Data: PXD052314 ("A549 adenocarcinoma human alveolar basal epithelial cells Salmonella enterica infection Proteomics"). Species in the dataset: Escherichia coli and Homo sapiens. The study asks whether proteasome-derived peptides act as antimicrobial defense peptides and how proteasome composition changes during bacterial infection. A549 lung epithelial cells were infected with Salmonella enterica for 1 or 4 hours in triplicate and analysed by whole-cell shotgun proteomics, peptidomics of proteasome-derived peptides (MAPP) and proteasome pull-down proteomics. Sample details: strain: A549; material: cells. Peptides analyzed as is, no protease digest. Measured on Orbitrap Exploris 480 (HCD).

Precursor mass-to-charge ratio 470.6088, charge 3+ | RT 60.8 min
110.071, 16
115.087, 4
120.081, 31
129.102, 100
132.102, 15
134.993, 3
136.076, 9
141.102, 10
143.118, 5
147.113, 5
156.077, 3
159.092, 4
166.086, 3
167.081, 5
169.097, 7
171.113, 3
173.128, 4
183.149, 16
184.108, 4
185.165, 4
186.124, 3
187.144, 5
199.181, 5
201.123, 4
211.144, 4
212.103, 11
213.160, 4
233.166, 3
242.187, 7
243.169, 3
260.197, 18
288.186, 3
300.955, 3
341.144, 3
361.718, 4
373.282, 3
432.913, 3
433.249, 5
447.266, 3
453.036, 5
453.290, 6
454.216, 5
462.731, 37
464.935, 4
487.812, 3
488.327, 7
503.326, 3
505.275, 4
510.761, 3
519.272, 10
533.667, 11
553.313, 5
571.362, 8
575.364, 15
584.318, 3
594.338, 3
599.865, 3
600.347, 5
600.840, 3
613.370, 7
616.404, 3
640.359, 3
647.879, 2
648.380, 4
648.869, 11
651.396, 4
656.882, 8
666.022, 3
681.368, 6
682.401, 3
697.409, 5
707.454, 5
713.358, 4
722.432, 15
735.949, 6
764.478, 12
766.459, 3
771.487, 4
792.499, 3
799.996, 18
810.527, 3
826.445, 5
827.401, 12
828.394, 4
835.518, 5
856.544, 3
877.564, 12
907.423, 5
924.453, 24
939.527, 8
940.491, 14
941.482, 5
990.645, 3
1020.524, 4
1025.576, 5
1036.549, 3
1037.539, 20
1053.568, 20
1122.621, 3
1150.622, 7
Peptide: PNEQARLDILKI
How sure: confident
Mods: none
Elemental formula: C62H108N18O19
Precursor error: +0.5 ppm
Matched intensity: 26%
From protein: 26S proteasome regulatory subunit 10B (PSMC6, P62333)
Taxon: Homo sapiens
Measured neutral mass: 1408.805 Da
Marked peaks: 132.102 = y1, 184.108 = a2, 187.144 = y3^2, 212.103 = b2, 242.187 = y2-H2O, 243.169 = y2-NH3, 260.197 = y2, 341.144 = b3, 373.282 = y3, 454.216 = b8-NH3^2, 462.731 = b8^2, 464.935 = parent-NH3^3, 510.761 = b9-NH3^2, 519.272 = b9^2, 599.865 = y10^2, 647.879 = y11-H2O^2, 648.380 = y11-H2O^2 13C, 656.882 = y11^2, 907.423 = b8-NH3, 924.453 = b8, 1037.539 = b9, 1122.621 = a10, 1150.622 = b10
Likely also present: APLGGAPRLVLLFSGKRK (4+, m/z 470.79): 147.113 = y1, 169.097 = b2, 488.327 = y4, 575.364 = y5, 722.432 = y6, 835.518 = y7